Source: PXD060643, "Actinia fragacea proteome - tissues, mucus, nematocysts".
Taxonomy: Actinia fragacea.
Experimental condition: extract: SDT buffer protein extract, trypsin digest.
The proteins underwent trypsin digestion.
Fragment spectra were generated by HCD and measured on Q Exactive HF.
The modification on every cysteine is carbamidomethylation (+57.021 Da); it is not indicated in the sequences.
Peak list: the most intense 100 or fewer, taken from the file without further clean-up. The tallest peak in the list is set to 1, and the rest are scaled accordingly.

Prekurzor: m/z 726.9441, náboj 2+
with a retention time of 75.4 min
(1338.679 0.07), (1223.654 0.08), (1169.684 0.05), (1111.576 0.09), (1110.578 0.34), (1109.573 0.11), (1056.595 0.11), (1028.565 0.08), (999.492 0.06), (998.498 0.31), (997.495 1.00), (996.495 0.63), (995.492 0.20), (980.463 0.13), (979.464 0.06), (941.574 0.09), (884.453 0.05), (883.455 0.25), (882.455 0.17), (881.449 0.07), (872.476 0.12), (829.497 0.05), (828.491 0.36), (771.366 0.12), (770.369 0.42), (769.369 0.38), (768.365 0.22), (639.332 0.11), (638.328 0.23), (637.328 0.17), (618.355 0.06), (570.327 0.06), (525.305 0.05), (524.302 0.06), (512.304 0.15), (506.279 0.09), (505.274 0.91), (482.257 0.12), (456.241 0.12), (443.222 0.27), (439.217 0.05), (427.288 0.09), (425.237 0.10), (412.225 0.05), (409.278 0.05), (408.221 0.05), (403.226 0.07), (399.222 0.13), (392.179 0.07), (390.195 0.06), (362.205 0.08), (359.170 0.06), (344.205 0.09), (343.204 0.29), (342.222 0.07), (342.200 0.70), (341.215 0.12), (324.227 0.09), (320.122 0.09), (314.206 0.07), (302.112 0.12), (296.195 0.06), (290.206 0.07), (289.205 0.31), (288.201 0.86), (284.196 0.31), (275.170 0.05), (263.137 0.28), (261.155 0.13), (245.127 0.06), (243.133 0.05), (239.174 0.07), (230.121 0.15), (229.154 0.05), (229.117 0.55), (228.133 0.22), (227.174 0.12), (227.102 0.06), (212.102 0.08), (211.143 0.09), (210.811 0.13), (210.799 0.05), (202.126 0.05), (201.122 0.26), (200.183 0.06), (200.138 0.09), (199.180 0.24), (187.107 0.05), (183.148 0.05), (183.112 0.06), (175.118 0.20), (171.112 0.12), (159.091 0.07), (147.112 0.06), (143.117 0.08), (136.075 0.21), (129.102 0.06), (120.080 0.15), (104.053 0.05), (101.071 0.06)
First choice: GIIIDIPIIPFNK
Match confidence: confident
Also possible: none found
Error: -1.1 ppm
Matched intensity: 17%
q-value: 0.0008
Residues the ladder does not order: G1-I2, P7-I8
Explained peaks: 147.112 (y1), 261.155 (y2), 408.221 (y3), 505.274 (y4), 618.355 (y5), 828.491 (y7), 941.574 (y8), 1056.595 (y9), 1169.684 (y10), 171.112 (b2), 284.196 (b3), 512.304 (b5), 129.102 (y1-18), 143.117 (a2), 120.080 (imm F), 506.279 (y4 13C), 829.497 (y7 13C)